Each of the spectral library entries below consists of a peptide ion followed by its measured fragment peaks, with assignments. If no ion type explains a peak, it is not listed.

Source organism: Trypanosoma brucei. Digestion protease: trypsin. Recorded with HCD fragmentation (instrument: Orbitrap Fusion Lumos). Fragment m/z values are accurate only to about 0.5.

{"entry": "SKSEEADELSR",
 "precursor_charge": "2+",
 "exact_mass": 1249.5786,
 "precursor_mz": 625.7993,
 "peakList": [[1035.58, 100, "y(9)"], [1036.55, 50, "y(9) isotope"], [357.27, 45, "y(3)-18"], [216.17, 28, "b(2)"], [504.32, 25, "y(4)"], [948.53, 23, "y(8)"], [690.42, 22, "y(6)"], [819.45, 21, "y(7)"], [175.11, 12, "y(1)"], [949.50, 12, "y(8) isotope"], [1017.51, 11, "y(9)-18"], [820.44, 11, "y(7) isotope"], [303.19, 9, "b(3)"], [198.17, 9, "b(2)-18"], [375.28, 9, "y(3)"], [582.45, 9, "y(10)^2"], [619.42, 8, "y(5)"], [691.34, 7, "y(6) isotope"], [245.10, 6, "y(2)-17"], [505.33, 6, "y(4) isotope"], [262.10, 6, "y(2)"], [244.11, 5, "y(2)-18"], [285.20, 5, "b(3)-18"], [561.19, 5, "b(5)"]]}
Confidence: 99%